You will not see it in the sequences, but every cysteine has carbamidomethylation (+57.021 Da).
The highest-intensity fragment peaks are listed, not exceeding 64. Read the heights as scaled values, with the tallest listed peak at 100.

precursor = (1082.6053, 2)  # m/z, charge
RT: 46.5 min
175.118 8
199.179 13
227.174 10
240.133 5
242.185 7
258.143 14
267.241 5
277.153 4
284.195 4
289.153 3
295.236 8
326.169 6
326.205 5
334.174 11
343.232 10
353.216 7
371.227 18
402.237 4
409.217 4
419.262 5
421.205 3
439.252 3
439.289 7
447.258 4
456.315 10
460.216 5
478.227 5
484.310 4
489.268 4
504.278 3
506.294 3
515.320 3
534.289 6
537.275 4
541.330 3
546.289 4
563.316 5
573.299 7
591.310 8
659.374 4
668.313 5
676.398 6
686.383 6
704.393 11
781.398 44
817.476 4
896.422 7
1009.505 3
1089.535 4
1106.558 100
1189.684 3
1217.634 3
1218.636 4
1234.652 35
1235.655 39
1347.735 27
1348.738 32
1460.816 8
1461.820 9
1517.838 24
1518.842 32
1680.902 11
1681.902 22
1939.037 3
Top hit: ILSGLYGLLKPLDLMQAYR
Certainty: confident, 99%
Molecular formula: C101H166N24O26S; Precursor error: -7.6 ppm; Intensity explained: 82%; Bond coverage: 15 of 18; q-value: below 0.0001; Source protein: UPF0246 protein Fjoh_4905 (Fjoh_4905, A5FA67); Protein positions: 110-128
Interpreted peaks:
y9+	1106.558
y6+	781.398
y10+ M+1	1235.655
y10+	1234.652
y13+ M+1	1518.842
y11+ M+1	1348.738
y11+	1347.735
y13+	1517.838
b4+	371.227
int LSG	258.143
a2+	199.179
int GLY	334.174
y14+	1680.902
b7+	704.393
a5+	456.315
b2+	227.174
a4+	343.232
y12+ M+1	1461.820
y12+	1460.816
y1+	175.118
b4-H2O+	353.216
y7+	896.422
int LK	242.185
b7-H2O+	686.383
a7+	676.398
int PLD	326.169
int LSG-H2O	240.133
y5+	668.313
int LYGL	447.258
y9-NH3+	1089.535
b5+	484.310
int GLL	284.195
y4+	537.275
y10-NH3+ M+1	1218.636
int LY	277.153
y3+	409.217
b8+	817.476
y10-NH3+	1217.634
y8+	1009.505
int PLDL	439.252
int SGLY	421.205

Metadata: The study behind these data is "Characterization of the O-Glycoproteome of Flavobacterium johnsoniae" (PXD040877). Organism: Flavobacterium johnsoniae UW101. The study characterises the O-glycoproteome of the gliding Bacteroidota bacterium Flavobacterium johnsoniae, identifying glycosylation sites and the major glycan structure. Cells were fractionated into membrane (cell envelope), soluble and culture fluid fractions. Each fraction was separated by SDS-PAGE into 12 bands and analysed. The sample: strain: UW101; material: soluble fraction; extract: SDS-PAGE gel bands, trypsin digest. Protein cleavage by trypsin. The mass spectrometer was Orbitrap Fusion Lumos.